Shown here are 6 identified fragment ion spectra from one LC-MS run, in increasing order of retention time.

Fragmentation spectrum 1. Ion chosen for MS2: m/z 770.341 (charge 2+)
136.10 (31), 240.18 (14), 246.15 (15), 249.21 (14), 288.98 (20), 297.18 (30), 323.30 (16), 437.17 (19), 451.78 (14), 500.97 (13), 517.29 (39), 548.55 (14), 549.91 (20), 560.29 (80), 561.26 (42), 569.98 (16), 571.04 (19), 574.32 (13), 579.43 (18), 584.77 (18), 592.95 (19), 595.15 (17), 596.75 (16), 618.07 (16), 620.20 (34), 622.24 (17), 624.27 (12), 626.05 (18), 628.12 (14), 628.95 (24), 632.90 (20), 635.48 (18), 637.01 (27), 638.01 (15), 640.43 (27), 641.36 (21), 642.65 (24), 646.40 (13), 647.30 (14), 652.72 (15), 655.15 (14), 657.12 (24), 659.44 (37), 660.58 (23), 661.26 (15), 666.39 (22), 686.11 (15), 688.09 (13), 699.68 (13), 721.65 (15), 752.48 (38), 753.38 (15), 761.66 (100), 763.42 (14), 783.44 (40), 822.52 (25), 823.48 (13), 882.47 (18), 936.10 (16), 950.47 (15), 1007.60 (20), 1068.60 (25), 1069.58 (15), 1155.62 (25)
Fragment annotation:
- y5, 517.29
- y6 +C, 620.20
- y7 +Y, 783.44
- y8 +V, 882.47
- y10 +GE, 1068.60
- y11 +S, 1155.62
- y13^2 +GA, 642.65
- b2-NH3, 240.18
- b3-NH3, 297.18
- b7-H2O, 640.43
- precursor-H2O^2, 761.66
- imm Y, 136.10
- y10 isotope, 1069.58
Peptide: QQGASGEVYCPSGEK (90%)

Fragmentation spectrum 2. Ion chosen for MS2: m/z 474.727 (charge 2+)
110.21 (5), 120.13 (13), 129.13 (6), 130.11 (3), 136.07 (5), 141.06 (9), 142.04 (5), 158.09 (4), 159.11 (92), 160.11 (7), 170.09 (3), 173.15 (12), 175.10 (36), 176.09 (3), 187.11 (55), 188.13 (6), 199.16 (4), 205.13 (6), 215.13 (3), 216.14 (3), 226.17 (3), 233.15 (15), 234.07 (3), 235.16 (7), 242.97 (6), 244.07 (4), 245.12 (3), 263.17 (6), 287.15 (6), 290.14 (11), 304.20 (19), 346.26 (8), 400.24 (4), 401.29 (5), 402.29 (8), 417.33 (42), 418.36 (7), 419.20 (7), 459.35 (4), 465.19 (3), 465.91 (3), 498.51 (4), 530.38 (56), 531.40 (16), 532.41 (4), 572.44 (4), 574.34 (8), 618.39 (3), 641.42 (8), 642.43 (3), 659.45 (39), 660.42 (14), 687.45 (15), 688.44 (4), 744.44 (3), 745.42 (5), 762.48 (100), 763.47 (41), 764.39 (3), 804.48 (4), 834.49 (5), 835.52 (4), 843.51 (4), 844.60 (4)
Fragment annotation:
- y1 +R, 175.10
- y2 +E, 304.20
- y3 +I, 417.33
- y4 +L, 530.38
- y5 +E, 659.45
- y6 +C, 762.48
- b2 +DA, 187.11
- b3 +C, 290.14
- b4 +E, 419.20
- y2-NH3, 287.15
- y3-NH3, 400.24
- y5-H2O, 641.42
- y6-H2O, 744.44
- y6-NH3, 745.42
- a2, 159.11
- y3 isotope, 418.36
- y4 isotope, 531.40
- y5 isotope, 660.42
- y6 isotope, 763.47
Peptide: DACELIER (90%)

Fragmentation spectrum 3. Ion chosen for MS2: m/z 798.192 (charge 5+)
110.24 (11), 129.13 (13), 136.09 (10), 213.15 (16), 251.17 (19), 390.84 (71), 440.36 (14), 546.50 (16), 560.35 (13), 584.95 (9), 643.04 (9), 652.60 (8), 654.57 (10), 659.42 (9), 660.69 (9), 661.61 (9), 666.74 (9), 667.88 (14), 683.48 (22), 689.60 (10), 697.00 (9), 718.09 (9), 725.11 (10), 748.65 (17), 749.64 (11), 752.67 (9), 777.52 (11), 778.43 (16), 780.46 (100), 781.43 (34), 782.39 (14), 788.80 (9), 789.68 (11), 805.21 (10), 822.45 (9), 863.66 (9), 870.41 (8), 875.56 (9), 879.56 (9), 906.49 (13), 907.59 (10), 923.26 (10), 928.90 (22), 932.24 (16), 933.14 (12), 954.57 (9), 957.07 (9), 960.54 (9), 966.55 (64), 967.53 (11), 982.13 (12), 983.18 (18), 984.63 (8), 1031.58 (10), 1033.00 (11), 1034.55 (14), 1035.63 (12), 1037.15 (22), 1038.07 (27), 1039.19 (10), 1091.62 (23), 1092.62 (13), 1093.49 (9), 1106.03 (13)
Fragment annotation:
- y6, 683.48
- y7 +P, 780.46
- y7^2, 390.84
- y8 +V, 879.56
- y8^2, 440.36
- y10 +PD, 1091.62
- y10^2, 546.50
- b2 +HL, 251.17
- b6, 777.52
- b7 +E, 906.49
- b8 +K, 1034.55
- b13^2, 748.65
- b14^2 +I, 805.21
- b19^2, 1106.03
- b25^3, 966.55
- b17-H2O^2, 982.13
- y12^2 or b11-H2O^2, 654.57
- imm Y, 136.09
- y7 isotope, 781.43
- b8 isotope, 1035.63
- y10 isotope, 1092.62
Peptide: HLESFYEKPPPGLIKEDETKPEDCIPDVPGNEHAR (90%)

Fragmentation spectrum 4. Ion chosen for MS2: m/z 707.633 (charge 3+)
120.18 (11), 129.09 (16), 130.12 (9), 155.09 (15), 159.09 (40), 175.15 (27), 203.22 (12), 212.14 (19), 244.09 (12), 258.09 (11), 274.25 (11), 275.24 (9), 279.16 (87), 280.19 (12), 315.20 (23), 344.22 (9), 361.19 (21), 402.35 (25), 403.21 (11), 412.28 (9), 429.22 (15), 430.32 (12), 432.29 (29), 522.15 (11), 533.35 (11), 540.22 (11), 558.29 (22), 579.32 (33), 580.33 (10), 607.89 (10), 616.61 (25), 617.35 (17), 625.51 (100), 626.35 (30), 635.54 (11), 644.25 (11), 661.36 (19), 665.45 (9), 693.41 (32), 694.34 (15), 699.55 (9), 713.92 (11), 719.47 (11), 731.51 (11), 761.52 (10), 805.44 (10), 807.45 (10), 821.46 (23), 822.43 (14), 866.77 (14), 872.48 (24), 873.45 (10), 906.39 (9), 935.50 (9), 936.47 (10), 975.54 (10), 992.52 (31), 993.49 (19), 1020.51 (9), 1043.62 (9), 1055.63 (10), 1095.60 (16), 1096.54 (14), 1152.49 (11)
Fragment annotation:
- y1 +R, 175.15
- y2 +W, 361.19
- y3 +A, 432.29
- y4 +F, 579.32
- y5 +N, 693.41
- y6 +Q, 821.46
- y7 +N, 935.50
- y8 +G, 992.52
- y9 +C, 1095.60
- y10 +G, 1152.49
- y11^2 +P, 625.51
- b2 +AG, 129.09
- b3 +D, 244.09
- b5 +WQ, 558.29
- b6 +C, 661.36
- b8 +PN, 872.48
- y2-NH3, 344.22
- y8-NH3, 975.54
- b6-NH3, 644.25
- imm F, 120.18
- imm W, 159.09
- y4 isotope, 580.33
- y5 isotope, 694.34
- y6 isotope, 822.43
- b8 isotope, 873.45
- y8 isotope, 993.49
- y9 isotope, 1096.54
Peptide: AGDWQCPNPGCGNQNFAWR (90%)

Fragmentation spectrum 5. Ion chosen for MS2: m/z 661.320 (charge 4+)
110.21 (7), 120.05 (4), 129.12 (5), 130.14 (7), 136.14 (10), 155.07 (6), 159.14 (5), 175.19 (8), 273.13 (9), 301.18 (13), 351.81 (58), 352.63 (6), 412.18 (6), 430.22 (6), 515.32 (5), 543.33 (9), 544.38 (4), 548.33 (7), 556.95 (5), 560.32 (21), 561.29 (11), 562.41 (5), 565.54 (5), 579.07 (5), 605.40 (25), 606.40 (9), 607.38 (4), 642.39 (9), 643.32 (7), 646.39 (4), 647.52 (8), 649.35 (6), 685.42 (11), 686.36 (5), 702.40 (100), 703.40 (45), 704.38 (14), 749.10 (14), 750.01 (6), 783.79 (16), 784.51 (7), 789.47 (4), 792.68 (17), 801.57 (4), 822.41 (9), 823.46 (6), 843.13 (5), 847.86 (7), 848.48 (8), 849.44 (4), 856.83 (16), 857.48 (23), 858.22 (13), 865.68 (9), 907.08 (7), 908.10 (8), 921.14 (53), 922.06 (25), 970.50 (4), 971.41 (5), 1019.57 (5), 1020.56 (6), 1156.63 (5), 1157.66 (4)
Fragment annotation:
- y1 +R, 175.19
- y5, 560.32
- y6 +S, 647.52
- y8 +PG, 801.57
- b6, 515.32
- b19^2, 921.14
- b8-H2O, 685.42
- imm W, 159.14
- y5 isotope, 561.29
Peptide: ESGSGPSTDTLSAASLPWPPGSSQLGR (90%); alternatively HYEIVFMVHPDQSEQVPGMIER as its M+1 isotope (5%)
Theoretical neutral mass: 2641.2620 Da | Explained intensity: 17% | Cleavages seen: 5 of 26 | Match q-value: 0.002

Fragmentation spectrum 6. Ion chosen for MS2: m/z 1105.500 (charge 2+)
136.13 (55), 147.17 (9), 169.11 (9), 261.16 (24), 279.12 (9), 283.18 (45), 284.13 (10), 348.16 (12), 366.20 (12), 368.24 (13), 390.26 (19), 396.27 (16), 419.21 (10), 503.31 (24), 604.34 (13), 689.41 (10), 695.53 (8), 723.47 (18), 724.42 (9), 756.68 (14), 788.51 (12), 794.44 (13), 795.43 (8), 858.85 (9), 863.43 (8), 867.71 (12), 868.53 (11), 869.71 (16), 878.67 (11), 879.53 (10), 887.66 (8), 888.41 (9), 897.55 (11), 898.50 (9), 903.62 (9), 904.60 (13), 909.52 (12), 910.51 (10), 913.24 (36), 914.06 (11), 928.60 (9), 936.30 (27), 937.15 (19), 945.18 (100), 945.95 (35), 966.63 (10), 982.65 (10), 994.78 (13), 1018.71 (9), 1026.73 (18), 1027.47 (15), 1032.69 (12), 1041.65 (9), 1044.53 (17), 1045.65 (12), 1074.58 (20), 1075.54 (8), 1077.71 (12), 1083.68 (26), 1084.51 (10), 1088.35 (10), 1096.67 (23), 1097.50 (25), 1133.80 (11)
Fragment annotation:
- y1 +K, 147.17
- y3 +GG, 261.16
- y4 +E, 390.26
- y5 +L, 503.31
- y7 +GY, 723.47
- y8 +A, 794.44
- y9 +C, 897.55
- y10 +F, 1044.53
- y18^2, 945.18
- y19^2 +Y, 1026.73
- b4, 419.21
- b6 +GQ, 604.34
- y10-NH3, 1027.47
- b9-NH3, 888.41
- a7, 689.41
- precursor-H2O^2, 1096.67
- imm Y, 136.13
- y7 isotope, 724.42
- y8 isotope, 795.43
- y10 isotope, 1045.65
Peptide: SAYPGQITSNM[+15.9949]FCAGYLEGGK (90%)

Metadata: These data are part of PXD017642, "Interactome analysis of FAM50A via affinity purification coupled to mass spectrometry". Sampled organism(s): Homo sapiens. The study asks which proteins interact with FAM50A, a protein with missense variants in an X-linked intellectual disability syndrome, to test a role in the spliceosome. Strep/FLAG-tagged FAM50A was affinity purified from HEK-293T cells and compared with control purifications from untagged parental cells, in two independent replicate experiments. The enzyme used for digestion was trypsin. The fragmentation method was HCD, and the measurements were made on Orbitrap Fusion. Fragment tolerance: 0.5 m/z.